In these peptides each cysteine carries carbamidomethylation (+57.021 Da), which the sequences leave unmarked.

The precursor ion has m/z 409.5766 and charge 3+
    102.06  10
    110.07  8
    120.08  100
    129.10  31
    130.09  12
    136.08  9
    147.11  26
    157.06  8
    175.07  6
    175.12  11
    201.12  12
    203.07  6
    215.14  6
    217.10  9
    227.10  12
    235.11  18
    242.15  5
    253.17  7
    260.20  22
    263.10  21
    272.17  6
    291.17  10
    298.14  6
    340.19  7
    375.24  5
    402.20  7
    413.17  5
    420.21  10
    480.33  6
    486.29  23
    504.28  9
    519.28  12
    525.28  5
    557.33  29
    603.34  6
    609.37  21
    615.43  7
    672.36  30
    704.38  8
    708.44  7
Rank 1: LRPLEVVEGSK (prob. 0.99)
Share of listed intensity explained: 31%
Backbone bonds with an ion: 6 of 10
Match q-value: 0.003
Protein: Titin-like isoform X3 (LOC116288075, A0A6P8HDK5)
Location: 8460-8470
Precursor neutral mass: 1225.708 Da
Residues whose order the peaks leave open: L1-L4, G9-S10
Fragment ions:
    102.06  10 = imm E
    110.07  8 = ?
    120.08  100 = ?
    129.10  31 = y1-H2O
    130.09  12 = y1-NH3
    136.08  9 = ?
    147.11  26 = y1
    157.06  8 = ?
    175.07  6 = ?
    175.12  11 = b3-H2O^2
    201.12  12 = ?
    203.07  6 = ?
    215.14  6 = ?
    217.10  9 = ?
    227.10  12 = ?
    235.11  18 = ?
    242.15  5 = ?
    253.17  7 = b2-NH3
    260.20  22 = ?
    263.10  21 = ?
    272.17  6 = ?
    291.17  10 = y3
    298.14  6 = ?
    340.19  7 = int PLE
    375.24  5 = ?
    402.20  7 = y4-H2O
    413.17  5 = ?
    420.21  10 = y4
    480.33  6 = b4
    486.29  23 = ?
    504.28  9 = ?
    519.28  12 = y5
    525.28  5 = ?
    557.33  29 = ?
    603.34  6 = ?
    609.37  21 = b5
    615.43  7 = ?
    672.36  30 = ?
    704.38  8 = ?
    708.44  7 = b6

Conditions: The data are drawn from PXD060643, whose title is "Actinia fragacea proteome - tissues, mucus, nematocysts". The sample was obtained from Actinia fragacea. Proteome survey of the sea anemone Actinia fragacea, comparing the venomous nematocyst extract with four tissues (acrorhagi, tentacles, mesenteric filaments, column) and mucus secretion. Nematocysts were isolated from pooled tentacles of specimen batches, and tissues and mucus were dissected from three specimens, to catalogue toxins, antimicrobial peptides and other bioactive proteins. Proteolytic enzyme: trypsin. Acquisition: HCD on Q Exactive HF.